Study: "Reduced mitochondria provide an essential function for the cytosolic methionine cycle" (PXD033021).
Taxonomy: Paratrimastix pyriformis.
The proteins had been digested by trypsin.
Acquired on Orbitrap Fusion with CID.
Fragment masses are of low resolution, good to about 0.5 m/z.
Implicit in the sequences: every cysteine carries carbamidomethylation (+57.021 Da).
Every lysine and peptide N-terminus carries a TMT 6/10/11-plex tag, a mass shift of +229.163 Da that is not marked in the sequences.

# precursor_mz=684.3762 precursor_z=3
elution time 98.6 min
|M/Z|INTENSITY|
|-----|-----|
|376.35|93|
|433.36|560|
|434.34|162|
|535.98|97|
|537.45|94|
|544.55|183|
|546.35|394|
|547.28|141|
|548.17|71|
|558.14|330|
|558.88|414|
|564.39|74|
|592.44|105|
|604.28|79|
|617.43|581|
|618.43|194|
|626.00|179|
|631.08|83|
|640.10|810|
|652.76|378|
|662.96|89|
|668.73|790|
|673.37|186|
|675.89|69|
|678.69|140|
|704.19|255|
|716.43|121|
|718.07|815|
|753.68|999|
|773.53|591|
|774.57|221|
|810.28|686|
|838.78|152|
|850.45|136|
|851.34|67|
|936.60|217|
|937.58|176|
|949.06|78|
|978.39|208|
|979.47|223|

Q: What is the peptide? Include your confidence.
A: AAWYEQHYGVALGK (confident, 99%)

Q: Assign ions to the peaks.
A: y(1) 376.35; y(2) 433.36; y(2)+i 434.34; y(8)^2 537.45; y(3) 546.35; y(3)+i 547.28; b(7)^2 or b(3) 558.14; y(4) 617.43; y(4)+i 618.43; b(8)^2 640.10; b(9)^2 668.73; parent-H2O^3 678.69; y(5) 716.43; b(10)^2 718.07; b(11)^2 753.68; y(6) 773.53; y(6)+i 774.57; b(12)^2 810.28; b(13)^2 838.78; b(5) 850.45; b(5)+i 851.34; y(7) 936.60; b(6) 978.39

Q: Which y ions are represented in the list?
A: y1, y2, y3, y4, y5, y6, y7 and y8.